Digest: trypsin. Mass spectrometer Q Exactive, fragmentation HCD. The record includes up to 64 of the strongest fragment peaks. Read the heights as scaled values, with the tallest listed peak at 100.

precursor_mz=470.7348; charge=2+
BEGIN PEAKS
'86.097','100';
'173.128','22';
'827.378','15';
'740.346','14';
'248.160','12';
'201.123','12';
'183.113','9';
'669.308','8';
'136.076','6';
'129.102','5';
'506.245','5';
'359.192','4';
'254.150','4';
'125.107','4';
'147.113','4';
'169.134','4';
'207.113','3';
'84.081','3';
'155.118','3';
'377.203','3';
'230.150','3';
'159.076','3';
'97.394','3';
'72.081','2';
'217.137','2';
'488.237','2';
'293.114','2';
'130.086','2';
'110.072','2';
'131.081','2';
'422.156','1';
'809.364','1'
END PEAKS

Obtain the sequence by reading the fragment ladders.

Precursor m/z 470.7348, charge 2+, neutral mass 939.455 Da.

y-ion series, C-terminus onward, starting at 19.018 (water plus a proton):
y1 147.113: +128.095 = K
y2 248.160: +101.047 = T
y3 377.203: +129.043 = E
y4 506.245: +129.042 = E
y5 669.308: +163.063 = Y
y6 740.346: +71.038 = A
y7 827.378: +87.032 = S
Spacing between the final y ion and MH+: 113.08 = L/I

It matches LSAYEETK, which is 939.455 Da by calculation. The steps do not tell L from I, so the letters chosen there are not shown by the ladders.

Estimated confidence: 99%
Matched peaks:
* 84.081 = K-NH3 immonium
* 86.097 = L/I immonium
* 129.102 = y1-H2O
* 130.086 = y1-NH3
* 131.081 = int SA-CO
* 136.076 = Y immonium
* 147.113 = y1
* 159.076 = int SA
* 173.128 = a2
* 183.113 = b2-H2O
* 201.123 = b2
* 230.150 = y2-H2O
* 248.160 = y2
* 254.150 = b3-H2O
* 293.114 = int YE
* 359.192 = y3-H2O
* 377.203 = y3
* 422.156 = int YEE
* 488.237 = y4-H2O
* 506.245 = y4
* 669.308 = y5
* 740.346 = y6
* 809.364 = y7-H2O
* 827.378 = y7